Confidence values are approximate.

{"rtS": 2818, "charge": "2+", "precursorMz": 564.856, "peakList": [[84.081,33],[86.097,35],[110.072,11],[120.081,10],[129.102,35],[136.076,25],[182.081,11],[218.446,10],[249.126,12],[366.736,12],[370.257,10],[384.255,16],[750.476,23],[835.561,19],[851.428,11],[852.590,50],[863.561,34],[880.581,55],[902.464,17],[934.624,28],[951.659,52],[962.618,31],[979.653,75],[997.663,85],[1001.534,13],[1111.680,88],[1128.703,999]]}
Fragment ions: 249.126 (y2 +VM); 384.255 (b6 2+); 880.581 (b7 +I); 979.653 (b8 +V); 750.476 (b6-NH3); 863.561 (b7-NH3); 962.618 (b8-NH3); 852.590 (a7); 951.659 (a8); 1128.703 (parent); 84.081 (imm. K-NH3); 86.097 (imm. L/I)
Peptide matches:
* RVRNKLIVM - 0.90
Modified residues: none | Formula: C49H93N17O11S | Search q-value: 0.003 | Protein: Transcription elongation factor A protein-like 9 (TCEAL9, Q9UHQ7) | Location: 82-90 | Organism: Homo sapiens

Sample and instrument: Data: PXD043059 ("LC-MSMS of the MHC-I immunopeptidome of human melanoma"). The biological source of the sample is Homo sapiens. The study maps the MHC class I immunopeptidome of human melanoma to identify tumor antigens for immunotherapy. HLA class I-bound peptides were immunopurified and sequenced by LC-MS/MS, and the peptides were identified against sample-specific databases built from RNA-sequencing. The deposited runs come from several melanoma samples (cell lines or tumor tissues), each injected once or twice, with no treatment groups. These peptides were analyzed without prior protease digestion. The instrument used was orbitrap.